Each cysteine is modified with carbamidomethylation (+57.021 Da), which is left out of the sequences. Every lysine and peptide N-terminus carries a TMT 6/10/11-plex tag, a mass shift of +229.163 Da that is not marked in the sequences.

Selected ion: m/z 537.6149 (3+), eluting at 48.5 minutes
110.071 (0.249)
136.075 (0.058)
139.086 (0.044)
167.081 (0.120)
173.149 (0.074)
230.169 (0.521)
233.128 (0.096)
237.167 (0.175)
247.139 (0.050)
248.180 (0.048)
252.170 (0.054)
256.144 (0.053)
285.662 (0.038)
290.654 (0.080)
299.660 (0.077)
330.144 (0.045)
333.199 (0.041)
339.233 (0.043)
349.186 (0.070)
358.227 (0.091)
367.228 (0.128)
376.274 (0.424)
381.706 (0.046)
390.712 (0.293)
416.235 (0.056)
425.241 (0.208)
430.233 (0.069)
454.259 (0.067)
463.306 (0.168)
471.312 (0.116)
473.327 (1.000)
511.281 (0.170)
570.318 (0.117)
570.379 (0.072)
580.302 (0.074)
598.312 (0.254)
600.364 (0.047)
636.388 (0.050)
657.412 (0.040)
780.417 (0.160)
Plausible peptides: {"HSGSIS[Phospho]PYPK": "98%"}
Error: -2.6 ppm | Share of listed intensity explained: 72% | Backbone bonds with an ion: 7 of 9 | Protein: Serine/arginine repetitive matrix protein 2 (SRRM2, Q9UQ35) | Measured neutral mass: 1609.823 Da | Specificity: one end was not made by the enzyme | Residues the ladder does not order: I5-P7
Interpreted peaks: y1 376.274, y2 473.327, y2(2+) 237.167, y3 636.388, b1 367.228, b2 454.259, b3 511.281, b3(2+) 256.144, b4 598.312, b4(2+) 299.660, b3-18(2+) 247.139, b4-18 580.302, b4-18(2+) 290.654, b6-98 780.417, b6-98(2+) 390.712, a1 339.233, a4 570.318, imm(H) 110.071, imm(Y) 136.075, intact tag 230.169

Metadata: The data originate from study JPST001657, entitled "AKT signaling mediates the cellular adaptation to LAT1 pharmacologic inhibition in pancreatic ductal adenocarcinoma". Sample species: Homo sapiens. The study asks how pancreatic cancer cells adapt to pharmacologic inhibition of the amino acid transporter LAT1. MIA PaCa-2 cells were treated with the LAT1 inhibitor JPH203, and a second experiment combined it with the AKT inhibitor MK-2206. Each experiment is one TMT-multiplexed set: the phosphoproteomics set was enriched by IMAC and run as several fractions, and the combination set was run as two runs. The enzyme used for digestion was trypsin. The experiment used Q Exactive as its mass spectrometer.